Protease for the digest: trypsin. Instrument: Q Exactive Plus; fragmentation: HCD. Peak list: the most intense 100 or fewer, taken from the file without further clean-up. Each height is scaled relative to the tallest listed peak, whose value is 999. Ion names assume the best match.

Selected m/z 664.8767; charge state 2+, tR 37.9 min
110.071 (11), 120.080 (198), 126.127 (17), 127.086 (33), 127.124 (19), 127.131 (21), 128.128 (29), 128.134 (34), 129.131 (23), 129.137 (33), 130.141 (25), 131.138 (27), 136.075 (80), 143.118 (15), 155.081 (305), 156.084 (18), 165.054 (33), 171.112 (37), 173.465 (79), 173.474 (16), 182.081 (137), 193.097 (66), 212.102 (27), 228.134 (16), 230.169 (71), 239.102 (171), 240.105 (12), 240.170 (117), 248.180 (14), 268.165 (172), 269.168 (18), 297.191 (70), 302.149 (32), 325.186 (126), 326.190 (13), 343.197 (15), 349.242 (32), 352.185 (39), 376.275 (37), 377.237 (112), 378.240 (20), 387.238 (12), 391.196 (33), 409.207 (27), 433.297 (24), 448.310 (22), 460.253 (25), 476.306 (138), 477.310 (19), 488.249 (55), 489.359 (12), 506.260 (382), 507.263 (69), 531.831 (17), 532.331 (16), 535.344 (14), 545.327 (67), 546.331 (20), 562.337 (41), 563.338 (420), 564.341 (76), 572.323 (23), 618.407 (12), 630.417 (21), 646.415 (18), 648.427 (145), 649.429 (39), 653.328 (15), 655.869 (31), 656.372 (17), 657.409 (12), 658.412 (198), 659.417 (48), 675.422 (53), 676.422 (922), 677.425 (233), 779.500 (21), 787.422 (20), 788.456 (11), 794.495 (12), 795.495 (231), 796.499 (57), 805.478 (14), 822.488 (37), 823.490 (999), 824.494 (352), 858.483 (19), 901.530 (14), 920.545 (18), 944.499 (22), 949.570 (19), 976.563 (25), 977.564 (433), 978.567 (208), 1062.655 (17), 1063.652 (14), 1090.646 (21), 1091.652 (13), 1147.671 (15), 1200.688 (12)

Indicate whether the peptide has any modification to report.
Yes (a TMT 6/10/11-plex tag on the N-terminus).

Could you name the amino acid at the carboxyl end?
Residue: tyrosine (Y).

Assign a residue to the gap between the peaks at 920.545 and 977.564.
The match is glycine (G): gap 57.019, residue mass 57.021.

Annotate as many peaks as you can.
immonium F: 120.080
reporter: 126.127
PG-CO internal: 127.086
reporter: 127.124
reporter: 127.131
reporter: 128.128
reporter: 128.134
reporter: 129.131
reporter: 129.137
reporter: 130.141
reporter: 131.138
immonium Y: 136.075
GL-CO internal: 143.118
PG internal: 155.081
PG internal isotope: 156.084
GL internal: 171.112
y1: 182.081
GLG internal: 228.134
cleaved tag: 230.169
y2: 239.102
y2 isotope: 240.105
PGL internal: 268.165
PGL internal isotope: 269.168
FPG internal: 302.149
PGLG internal: 325.186
PGLG internal isotope: 326.190
a1: 349.242
y3: 352.185
b1: 377.237
b1 isotope: 378.240
y4-H2O: 391.196
y4: 409.207
a2: 448.310
b2: 476.306
b2 isotope: 477.310
y5: 506.260
y5 isotope: 507.263
a3: 535.344
b3-H2O: 545.327
b3-H2O isotope: 546.331
b3: 563.338
b3 isotope: 564.341
a4: 648.427
a4 isotope: 649.429
y6: 653.328
parent-H2O++: 655.869
parent-H2O++ isotope: 656.372
b4-H2O: 658.412
b4-H2O isotope: 659.417
b4: 676.422
b4 isotope: 677.425
a5: 795.495
a5 isotope: 796.499
b5-H2O: 805.478
b5: 823.490
b5 isotope: 824.494
b6: 920.545
a7: 949.570
b7: 977.564
b7 isotope: 978.567
a8: 1062.655
a8 isotope: 1063.652
b8: 1090.646
b8 isotope: 1091.652
b9: 1147.671

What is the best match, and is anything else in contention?
[TMT6plex]-FVSLFPGLGY [almost certain, 99%]

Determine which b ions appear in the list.
b1, b2, b3, b4, b5, b6, b7, b8 and b9.

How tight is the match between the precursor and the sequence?
Calculation gives m/z 664.8762, hence an error of +0.7 ppm.

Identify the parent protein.
Mitochondrial carrier protein (CTHT_0007260, G0RYM9, Chaetomium thermophilum), residues 74 to 83.

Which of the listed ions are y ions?
y1, y2, y3, y4, y5 and y6.